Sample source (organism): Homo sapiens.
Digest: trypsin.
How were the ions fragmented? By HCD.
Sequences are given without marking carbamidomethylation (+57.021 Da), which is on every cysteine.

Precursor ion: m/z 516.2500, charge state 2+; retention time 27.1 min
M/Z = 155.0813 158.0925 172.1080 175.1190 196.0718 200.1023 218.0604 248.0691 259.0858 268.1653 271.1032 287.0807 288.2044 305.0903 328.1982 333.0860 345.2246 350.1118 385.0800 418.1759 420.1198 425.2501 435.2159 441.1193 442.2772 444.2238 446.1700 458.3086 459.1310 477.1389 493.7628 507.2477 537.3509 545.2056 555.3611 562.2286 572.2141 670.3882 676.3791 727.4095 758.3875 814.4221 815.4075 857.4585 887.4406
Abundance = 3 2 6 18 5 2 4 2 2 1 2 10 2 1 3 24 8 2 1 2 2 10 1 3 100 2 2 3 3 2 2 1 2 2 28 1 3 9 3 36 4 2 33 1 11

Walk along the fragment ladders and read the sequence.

The neutral mass of the precursor (m/z 516.2500, 2+) is 1030.485 Da.

y series, read from the C-terminus, starting from water plus a proton (19.018):
y1 175.1190: +156.1012 = R
y2 288.2044: +113.0854 = L/I
y3 345.2246: +57.0202 = G
y4 442.2772: +97.0526 = P
y5 555.3611: +113.0839 = L/I
y6 670.3882: +115.0271 = D
y7 727.4095: +57.0213 = G
y8 887.4406: +160.0311 = C(+57.02)
From the final y ion to the whole peptide (MH+): 144.05 = a gap consistent with G + S

We read the b series from the N-terminus, starting from a proton (1.007):
b 305.0903: +304.0830 = a gap that this step does not resolve
b 477.1389: +172.0486 = a gap consistent with D + G

Sequence with mass gaps: (144.05 Da)CGDLPGLR. L stands for leucine or isoleucine, which have the same mass.

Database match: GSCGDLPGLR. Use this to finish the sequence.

144.05: GS, 144.053 by calculation
Whole peptide: calculated 1030.487 Da, measured 1030.485.

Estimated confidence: 0.99
Annotation: 442.2772: y4; 727.4095: y7; 555.3611: y5; 333.0860: internal-CGD; 175.1190: y1; 887.4406: y8; 287.0807: b3-H2O; 425.2501: y4-NH3; 670.3882: y6; 345.2246: y3; 218.0604: internal-CG; 459.1310: b5-H2O; 155.0813: internal-PG; 572.2141: b6-H2O; 328.1982: y3-NH3; 477.1389: b5; 444.2238: y8(2+); 158.0925: y1-NH3; 248.0691: internal-SC; 446.1700: internal-CGDL; 420.1198: internal-SCGD; 288.2044: y2; 305.0903: b3; 435.2159: y8-H2O(2+); 507.2477: prec-H2O(2+); 268.1653: internal-LPG